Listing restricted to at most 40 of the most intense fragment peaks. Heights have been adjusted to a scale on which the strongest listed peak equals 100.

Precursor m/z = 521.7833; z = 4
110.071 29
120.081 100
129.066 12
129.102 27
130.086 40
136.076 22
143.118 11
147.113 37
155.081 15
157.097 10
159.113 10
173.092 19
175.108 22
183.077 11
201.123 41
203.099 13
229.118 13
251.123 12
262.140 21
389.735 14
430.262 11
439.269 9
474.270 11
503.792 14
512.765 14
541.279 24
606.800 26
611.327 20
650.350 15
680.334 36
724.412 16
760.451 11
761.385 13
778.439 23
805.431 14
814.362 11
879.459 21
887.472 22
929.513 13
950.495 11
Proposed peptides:
1. KAHVLAASVEQATQNFLEK (confidence 90%)
Mods: none
Chemical formula: C92H150N26O29
Calculated monoisotopic mass: 2083.1062 Da
Precursor error: -1.0 ppm
Bond coverage: 7 of 18
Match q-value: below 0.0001
Stretches of unproven order: K1-S8, T13-Q14, N15-E18
Matched peaks: imm(H) 110.071 | imm(F) 120.081 | y1-H2O 129.102 | y1-NH3 130.086 | y1 147.113 | b8++ 389.735 | b9-H2O++ 430.262 | b9++ 439.269 | b10++ 503.792 | y5 650.350 | b8-H2O 760.451 | y6-NH3 761.385 | y7 879.459 | y8 950.495

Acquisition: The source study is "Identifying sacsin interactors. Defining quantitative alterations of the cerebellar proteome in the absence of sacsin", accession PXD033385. The study covers Homo sapiens and Mus musculus. Experimental condition: strain: C57BL/6; material: cerebellum; genotype: Sacs knockout; extract: whole tissue lysate (8 M urea); method: Orbitrap Exploris 480. Enzyme: trypsin. Tandem mass spectra were obtained by HCD.